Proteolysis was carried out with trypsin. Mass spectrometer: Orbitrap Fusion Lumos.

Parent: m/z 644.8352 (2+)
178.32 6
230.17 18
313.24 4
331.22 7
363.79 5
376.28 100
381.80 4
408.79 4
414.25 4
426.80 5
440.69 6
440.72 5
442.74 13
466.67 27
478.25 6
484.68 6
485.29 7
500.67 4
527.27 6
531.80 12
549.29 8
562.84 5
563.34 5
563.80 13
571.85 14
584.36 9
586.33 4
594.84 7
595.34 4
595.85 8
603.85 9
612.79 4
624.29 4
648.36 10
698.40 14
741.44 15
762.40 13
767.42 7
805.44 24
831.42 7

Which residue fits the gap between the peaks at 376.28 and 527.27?
The match is cysteine (C) with trioxidation: gap 150.99, residue mass 150.99.

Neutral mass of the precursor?
1287.656 Da, calculated as (m/z − 1.00728) × 2.

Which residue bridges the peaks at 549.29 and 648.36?
The difference is 99.07, which corresponds to valine (V), residue mass 99.07.

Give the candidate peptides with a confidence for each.
[+229.1629]-TM[+15.9949]AVNC[+47.9847]K[+229.1629], fairly high, 90%

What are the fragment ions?
y1 = 376.28 | y2 = 527.27 | b1 = 331.22 | b2 = 478.25 | b3 = 549.29 | b4 = 648.36 | b5 = 762.40 | y3-NH3 = 624.29 | b2-CH4SO = 414.25 | b3-CH4SO = 485.29 | b4-CH4SO = 584.36 | b5-CH4SO = 698.40 | intact tag = 230.17

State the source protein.
Titin (Ttn, A2ASS6), residues 27661 to 27667.

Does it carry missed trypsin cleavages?
Missed sites: 0.

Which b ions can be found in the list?
b1, b2, b3, b4 and b5.